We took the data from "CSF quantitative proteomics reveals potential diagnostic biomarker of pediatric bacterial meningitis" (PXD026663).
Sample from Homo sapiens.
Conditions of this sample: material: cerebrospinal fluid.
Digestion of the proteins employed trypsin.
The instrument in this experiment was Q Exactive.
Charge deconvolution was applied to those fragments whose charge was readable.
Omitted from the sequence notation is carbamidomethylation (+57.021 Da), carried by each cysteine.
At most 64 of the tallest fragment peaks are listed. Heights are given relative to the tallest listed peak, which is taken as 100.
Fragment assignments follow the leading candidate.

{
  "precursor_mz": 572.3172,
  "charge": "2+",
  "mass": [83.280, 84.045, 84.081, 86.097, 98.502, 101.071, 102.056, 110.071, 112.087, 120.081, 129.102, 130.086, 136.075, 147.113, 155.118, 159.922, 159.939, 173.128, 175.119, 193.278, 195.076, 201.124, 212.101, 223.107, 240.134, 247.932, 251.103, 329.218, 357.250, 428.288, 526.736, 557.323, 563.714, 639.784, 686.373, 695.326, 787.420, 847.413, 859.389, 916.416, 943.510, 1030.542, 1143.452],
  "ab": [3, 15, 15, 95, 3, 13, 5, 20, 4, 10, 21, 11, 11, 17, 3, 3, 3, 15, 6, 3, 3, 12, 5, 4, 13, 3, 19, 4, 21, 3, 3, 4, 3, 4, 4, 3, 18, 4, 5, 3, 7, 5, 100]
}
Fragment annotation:
147.113  y1 +K
357.250  y3 +PL
428.288  y4 +A
686.373  y6 +EE
787.420  y7 +T
943.510  y9 +GV
1030.542  y10 +S
201.124  b2 +LS
129.102  y1-H2O
130.086  y1-NH3
240.134  b3-H2O
173.128  a2
84.045  immonium E-H2O
84.081  immonium K-NH3
86.097  immonium L/I
102.056  immonium E
Putative peptide: LSGVTEEAPLK
Est. probability: 0.99
Lower-ranked matches: none
Elemental formula: C50H86N12O18
Calculated mass: 1142.6183 Da
Bond coverage: 7 of 10
Source protein: Alpha-1-antitrypsin (SERPINA1, P01009)
Residues: 342-352
Taxon: Homo sapiens
Neutral mass: 1142.620 Da
Order not shown by the fragments: G3-V4, P9-L10